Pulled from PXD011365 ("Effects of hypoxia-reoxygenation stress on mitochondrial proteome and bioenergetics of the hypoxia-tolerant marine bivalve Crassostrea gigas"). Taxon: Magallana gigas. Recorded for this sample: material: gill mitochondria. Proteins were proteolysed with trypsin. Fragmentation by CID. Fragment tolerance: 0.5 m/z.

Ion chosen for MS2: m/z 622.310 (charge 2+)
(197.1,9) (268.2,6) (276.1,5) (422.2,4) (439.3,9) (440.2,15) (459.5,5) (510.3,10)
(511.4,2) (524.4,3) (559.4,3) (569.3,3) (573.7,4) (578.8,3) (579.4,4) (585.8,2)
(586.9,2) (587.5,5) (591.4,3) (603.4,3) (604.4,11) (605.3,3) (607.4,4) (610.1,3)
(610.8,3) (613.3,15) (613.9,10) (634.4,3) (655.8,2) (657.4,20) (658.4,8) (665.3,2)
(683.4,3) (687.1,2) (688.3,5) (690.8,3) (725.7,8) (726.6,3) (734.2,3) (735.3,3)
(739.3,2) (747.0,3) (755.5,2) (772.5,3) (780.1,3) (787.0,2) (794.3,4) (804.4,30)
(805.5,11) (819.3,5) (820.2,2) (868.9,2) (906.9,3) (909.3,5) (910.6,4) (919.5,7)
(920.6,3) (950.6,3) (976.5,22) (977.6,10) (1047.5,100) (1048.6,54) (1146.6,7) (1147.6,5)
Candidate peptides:
* PVAGDFFAYTR (prob. 99%)
Elemental formula: C59H82N14O16 | Theoretical neutral mass: 1242.6033 Da | Bond coverage: 9 of 10 | Residues whose order the peaks leave open: T10-R11
Fragment assignments: y2 (276.1), y3 (439.3), y4 (510.3), y5 (657.4), y6 (804.4), y7 (919.5), y8 (976.5), y9 (1047.5), y9^2+ (524.4), y10 (1146.6), b2 (197.1), b3 (268.2), b5 (440.2), b6-H2O (569.3), b9-H2O (950.6), parent-H2O^2+ (613.3), y4 13C (511.4), y5 13C (658.4), y7 13C (920.6), y8 13C (977.6), y9 13C (1048.6), y10 13C (1147.6)